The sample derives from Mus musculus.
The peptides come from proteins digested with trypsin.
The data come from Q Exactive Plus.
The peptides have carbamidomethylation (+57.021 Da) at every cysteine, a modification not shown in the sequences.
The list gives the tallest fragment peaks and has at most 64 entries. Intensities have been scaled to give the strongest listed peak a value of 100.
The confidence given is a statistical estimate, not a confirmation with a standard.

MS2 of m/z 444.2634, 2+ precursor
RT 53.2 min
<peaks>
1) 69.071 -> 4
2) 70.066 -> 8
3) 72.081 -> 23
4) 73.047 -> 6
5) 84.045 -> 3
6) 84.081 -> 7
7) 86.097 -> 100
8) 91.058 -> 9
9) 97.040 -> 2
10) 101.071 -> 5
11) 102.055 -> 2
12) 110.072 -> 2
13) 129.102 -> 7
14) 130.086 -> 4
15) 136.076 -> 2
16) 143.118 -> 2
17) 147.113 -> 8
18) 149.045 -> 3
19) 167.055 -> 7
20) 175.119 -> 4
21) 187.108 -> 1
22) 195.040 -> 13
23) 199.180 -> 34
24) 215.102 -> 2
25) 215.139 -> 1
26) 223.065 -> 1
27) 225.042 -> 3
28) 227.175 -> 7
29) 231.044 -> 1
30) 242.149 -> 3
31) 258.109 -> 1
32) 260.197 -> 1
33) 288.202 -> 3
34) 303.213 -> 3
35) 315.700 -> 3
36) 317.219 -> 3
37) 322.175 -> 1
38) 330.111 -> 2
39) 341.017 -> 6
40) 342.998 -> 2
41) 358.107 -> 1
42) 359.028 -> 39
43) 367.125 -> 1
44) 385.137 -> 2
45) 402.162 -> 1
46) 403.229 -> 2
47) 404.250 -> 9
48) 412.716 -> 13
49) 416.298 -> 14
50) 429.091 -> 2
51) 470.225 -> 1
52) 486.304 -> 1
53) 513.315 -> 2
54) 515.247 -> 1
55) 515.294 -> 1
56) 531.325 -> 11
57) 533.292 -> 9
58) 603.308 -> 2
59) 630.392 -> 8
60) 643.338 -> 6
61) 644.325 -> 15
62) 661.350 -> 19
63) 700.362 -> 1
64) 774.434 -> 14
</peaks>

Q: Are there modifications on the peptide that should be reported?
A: No, none.

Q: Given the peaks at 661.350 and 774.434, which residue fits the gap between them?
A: Between the peaks lies a gap of 113.084, matching leucine or isoleucine (L/I), for which the residue mass is 113.084.

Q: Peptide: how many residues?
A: Its length is 8 residues.

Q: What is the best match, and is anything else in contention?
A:
- ILQESGLK: 98%

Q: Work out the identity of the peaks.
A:
y1: 147.113
y2: 260.197
y3: 317.219
y4: 404.250
y5: 533.292
y6: 661.350
y7: 774.434
b2: 227.175
y1-H2O: 129.102
y1-NH3: 130.086
y6-H2O: 643.338
y6-NH3: 644.325
y6-H2O++: 322.175
a2: 199.180
int(LQ): 242.149
int(QE): 258.109
int(QESG): 402.162
imm E-H2O: 84.045
imm K-NH3: 84.081
imm L/I: 86.097
imm Q: 101.071
imm E: 102.055

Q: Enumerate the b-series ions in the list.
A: b2.